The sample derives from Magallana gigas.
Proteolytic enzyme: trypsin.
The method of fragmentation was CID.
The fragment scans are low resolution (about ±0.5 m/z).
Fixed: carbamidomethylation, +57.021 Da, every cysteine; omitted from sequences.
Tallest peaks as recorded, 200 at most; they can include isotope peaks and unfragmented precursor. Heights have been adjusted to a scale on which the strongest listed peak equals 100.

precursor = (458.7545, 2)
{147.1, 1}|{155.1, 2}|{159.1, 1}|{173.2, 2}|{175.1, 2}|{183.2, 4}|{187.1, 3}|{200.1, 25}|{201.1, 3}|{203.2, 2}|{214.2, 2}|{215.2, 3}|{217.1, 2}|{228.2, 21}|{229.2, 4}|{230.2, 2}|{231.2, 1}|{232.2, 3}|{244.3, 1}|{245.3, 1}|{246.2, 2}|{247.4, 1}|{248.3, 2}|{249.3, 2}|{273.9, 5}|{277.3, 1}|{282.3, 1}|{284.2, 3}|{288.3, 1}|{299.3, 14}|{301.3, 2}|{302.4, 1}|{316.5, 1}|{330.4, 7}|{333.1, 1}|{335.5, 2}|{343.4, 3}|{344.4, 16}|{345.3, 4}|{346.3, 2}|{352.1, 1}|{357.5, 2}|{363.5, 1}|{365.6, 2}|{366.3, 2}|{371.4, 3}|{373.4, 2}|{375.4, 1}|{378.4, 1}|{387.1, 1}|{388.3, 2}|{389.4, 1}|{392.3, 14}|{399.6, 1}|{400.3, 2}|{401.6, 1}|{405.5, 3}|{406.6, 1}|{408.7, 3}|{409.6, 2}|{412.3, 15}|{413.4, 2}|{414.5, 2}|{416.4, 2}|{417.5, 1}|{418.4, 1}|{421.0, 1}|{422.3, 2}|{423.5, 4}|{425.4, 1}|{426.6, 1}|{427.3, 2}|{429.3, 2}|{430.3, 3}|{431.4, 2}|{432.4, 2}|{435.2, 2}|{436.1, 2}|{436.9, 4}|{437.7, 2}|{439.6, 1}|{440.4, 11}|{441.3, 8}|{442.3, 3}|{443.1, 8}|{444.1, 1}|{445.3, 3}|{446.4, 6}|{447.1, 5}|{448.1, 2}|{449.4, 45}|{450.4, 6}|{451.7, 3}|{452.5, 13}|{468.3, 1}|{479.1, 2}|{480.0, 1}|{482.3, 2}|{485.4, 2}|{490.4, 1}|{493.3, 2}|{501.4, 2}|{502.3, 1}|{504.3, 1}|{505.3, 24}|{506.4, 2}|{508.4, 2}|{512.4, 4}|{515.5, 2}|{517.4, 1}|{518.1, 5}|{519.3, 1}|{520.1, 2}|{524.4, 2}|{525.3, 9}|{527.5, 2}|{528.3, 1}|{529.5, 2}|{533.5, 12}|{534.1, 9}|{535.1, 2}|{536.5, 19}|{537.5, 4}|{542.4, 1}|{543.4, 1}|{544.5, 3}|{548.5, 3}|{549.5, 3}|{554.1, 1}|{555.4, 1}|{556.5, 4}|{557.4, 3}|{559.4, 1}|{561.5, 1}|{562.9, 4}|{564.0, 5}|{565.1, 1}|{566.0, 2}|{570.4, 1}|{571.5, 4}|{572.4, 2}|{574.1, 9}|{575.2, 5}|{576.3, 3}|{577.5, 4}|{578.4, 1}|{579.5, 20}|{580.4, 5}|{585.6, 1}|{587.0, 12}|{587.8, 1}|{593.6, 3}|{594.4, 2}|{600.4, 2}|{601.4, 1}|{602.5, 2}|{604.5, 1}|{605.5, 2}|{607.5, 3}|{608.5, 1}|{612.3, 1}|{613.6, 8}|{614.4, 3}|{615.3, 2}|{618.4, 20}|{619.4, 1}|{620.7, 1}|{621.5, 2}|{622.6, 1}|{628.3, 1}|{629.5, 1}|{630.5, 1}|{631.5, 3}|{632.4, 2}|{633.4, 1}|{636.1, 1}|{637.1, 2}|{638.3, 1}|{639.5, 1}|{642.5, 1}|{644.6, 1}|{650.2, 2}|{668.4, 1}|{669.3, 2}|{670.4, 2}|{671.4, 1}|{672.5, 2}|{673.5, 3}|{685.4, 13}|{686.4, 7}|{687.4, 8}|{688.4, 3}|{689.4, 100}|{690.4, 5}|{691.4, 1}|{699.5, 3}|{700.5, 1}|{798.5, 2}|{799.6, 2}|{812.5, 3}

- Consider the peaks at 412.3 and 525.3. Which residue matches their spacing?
  The gap is 113.0, which matches leucine or isoleucine (L/I), residue mass 113.1.

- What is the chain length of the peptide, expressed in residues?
  The peptide has 8 residues.

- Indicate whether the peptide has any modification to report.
  Nope.

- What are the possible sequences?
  {"NIALLCGR": "99%"}

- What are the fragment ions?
  175.1 (y1+); 200.1 (a2+); 215.2 (y2-NH3+); 228.2 (b2+); 232.2 (y2+); 299.3 (b3+); 392.3 (y3+); 412.3 (b4+); 413.4 (b4+ iso1); 449.4 (p-H2O++); 505.3 (y4+); 506.4 (y4+ iso1); 525.3 (b5+); 618.4 (y5+); 619.4 (y5+ iso1); 685.4 (b6+); 686.4 (b6+ iso1); 689.4 (y6+); 690.4 (y6+ iso1)

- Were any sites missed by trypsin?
  The peptide contains none.